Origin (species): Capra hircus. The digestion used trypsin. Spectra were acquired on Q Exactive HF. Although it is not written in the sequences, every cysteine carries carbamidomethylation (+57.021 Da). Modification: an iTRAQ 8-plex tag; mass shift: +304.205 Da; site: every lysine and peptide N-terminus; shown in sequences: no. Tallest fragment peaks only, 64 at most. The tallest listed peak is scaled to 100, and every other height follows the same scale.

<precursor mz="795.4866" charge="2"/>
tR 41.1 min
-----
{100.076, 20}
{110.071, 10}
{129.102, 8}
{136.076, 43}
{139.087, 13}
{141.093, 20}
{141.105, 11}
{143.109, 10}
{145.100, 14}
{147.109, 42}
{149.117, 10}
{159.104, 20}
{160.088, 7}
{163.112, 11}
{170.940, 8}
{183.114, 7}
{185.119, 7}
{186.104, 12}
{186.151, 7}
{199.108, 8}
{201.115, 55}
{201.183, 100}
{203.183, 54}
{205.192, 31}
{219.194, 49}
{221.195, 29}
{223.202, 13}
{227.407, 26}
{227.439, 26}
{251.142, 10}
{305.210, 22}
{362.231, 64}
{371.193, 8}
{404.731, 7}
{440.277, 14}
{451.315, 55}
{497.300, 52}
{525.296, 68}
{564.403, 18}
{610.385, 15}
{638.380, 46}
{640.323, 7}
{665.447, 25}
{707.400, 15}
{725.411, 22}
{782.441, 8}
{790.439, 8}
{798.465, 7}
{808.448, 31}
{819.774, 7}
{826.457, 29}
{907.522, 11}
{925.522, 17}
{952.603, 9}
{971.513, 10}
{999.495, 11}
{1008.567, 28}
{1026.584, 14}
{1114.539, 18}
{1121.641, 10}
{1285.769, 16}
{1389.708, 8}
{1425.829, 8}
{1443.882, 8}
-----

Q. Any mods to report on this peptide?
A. No modification to report.

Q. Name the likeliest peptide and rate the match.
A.
- GYLSTVTIK - 0.99

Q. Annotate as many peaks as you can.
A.
  451.315 y(1)
  564.403 y(2)
  665.447 y(3)
  952.603 y(6)
  362.231 b(1)
  525.296 b(2)
  638.380 b(3)
  725.411 b(4)
  826.457 b(5)
  925.522 b(6)
  1026.584 b(7)
  707.400 b(4)-H2O
  808.448 b(5)-H2O
  907.522 b(6)-H2O
  1008.567 b(7)-H2O
  1121.641 b(8)-H2O
  497.300 a(2)
  610.385 a(3)
  798.465 a(5)
  136.076 Y immonium
  305.210 intact tag

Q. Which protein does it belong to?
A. Complement C3 (C3, Q2UVX4, Bos taurus), residues 81 to 89 (shared; other genes: 8).

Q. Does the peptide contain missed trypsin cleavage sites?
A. It has none.

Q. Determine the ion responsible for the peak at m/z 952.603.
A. Identity of m/z 952.603: y(6) - the last 6 residues (STVTIK), charge 1+.